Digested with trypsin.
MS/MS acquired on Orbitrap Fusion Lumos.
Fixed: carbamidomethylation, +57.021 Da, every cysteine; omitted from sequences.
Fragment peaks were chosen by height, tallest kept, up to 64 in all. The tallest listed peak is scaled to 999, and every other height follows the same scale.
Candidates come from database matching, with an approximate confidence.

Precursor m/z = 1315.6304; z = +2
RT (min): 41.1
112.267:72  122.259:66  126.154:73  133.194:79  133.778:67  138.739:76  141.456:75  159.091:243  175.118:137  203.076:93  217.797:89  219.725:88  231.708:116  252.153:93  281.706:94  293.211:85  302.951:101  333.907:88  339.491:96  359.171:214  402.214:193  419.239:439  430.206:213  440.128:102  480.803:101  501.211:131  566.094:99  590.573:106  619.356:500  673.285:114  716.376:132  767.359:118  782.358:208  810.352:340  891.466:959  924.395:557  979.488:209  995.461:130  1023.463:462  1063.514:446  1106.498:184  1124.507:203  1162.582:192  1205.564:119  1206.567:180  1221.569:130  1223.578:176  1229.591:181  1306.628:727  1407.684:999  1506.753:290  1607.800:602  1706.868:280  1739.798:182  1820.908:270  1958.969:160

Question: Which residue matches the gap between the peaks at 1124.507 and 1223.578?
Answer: Difference 99.071, in line with valine (V) (residue mass 99.068).

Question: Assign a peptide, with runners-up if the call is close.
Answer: TAWAQDHNVTVTGSVGN[Deamidated]GTNSLPFR (0.99)

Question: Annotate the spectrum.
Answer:
- imm(W), 159.091
- y1, 175.118
- b3, 359.171
- y3-17, 402.214
- y3, 419.239
- b4, 430.206
- internal WAQD, 501.211
- y5, 619.356
- y6-17, 716.376
- a7, 782.358
- b7, 810.352
- y8, 891.466
- b8, 924.395
- y19(2+), 979.488
- a9, 995.461
- b9, 1023.463
- y10, 1063.514
- b10, 1124.507
- y11, 1162.582
- b11-18, 1205.564
- b11, 1223.578
- y23(2+), 1229.591
- y13, 1306.628
- y14, 1407.684
- y15, 1506.753
- y16, 1607.800
- y17, 1706.868
- b17, 1739.798
- y18, 1820.908

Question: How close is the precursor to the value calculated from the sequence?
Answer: Calculated m/z: 1315.6333; error: -2.2 ppm.

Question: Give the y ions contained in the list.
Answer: y1, y3, y5, y8, y10, y11, y13, y14, y15, y16, y17, y18, y19 and y23.

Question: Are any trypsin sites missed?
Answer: Zero missed sites.

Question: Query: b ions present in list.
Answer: b3, b4, b7, b8, b9, b10, b11 and b17.